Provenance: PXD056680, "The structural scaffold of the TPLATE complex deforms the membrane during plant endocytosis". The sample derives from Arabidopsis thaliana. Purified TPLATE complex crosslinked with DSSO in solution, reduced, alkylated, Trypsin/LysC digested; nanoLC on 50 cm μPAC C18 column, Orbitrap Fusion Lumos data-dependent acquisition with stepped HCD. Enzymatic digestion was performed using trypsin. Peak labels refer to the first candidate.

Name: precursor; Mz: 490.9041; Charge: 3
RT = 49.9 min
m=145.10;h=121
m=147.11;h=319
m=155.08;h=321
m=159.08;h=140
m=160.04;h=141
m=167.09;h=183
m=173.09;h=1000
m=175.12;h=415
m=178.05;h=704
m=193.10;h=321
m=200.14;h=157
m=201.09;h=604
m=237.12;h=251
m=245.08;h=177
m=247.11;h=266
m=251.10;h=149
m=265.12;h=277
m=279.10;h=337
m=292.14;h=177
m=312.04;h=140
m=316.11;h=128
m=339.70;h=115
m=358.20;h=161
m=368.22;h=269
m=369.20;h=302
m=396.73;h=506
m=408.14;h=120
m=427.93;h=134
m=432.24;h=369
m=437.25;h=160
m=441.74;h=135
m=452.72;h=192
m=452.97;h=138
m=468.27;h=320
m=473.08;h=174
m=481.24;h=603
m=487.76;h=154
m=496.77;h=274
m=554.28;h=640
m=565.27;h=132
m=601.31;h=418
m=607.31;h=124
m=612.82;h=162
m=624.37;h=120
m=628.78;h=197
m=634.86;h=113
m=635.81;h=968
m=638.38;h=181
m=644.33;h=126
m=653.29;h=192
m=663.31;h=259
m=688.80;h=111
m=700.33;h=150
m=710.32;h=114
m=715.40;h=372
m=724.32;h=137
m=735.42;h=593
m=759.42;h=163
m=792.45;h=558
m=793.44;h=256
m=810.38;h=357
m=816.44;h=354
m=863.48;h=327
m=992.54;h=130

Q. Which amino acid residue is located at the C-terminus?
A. That is arginine (R).

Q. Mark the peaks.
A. {"175.12": "y1 +R", "369.20": "y2 +H[Carbamidomethyl]", "468.27": "y3 +V", "638.38": "y5 +GI", "735.42": "y6 +P", "368.22": "y6^2", "792.45": "y7 +G", "396.73": "y7^2", "863.48": "y8 +A", "432.24": "y8^2", "992.54": "y9 +E", "496.77": "y9^2", "554.28": "y10^2 +D", "635.81": "y11^2 +Y", "700.33": "y12^2 +E", "201.09": "b2 +AE", "487.76": "y9-18^2", "173.09": "a2", "155.08": "GP internal", "245.08": "DE internal", "251.10": "YD-28 internal", "279.10": "YD internal", "316.11": "DEA internal", "408.14": "EYD internal"}

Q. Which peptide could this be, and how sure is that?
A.
1. AEYDEAGPGIVH[Carbamidomethyl]R | 0.90

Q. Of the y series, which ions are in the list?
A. y1, y2, y3, y5, y6, y7, y8, y9, y10, y11 and y12.

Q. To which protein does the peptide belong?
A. Actin-8 (ACT8, Q96293), residues 362 to 374; it is shared, with other genes numbering 3.

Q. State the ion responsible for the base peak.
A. m/z 173.09 is due to a2, that is, the first 2 residues (AE), charge 1+, minus CO.

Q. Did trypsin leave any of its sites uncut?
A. None were missed.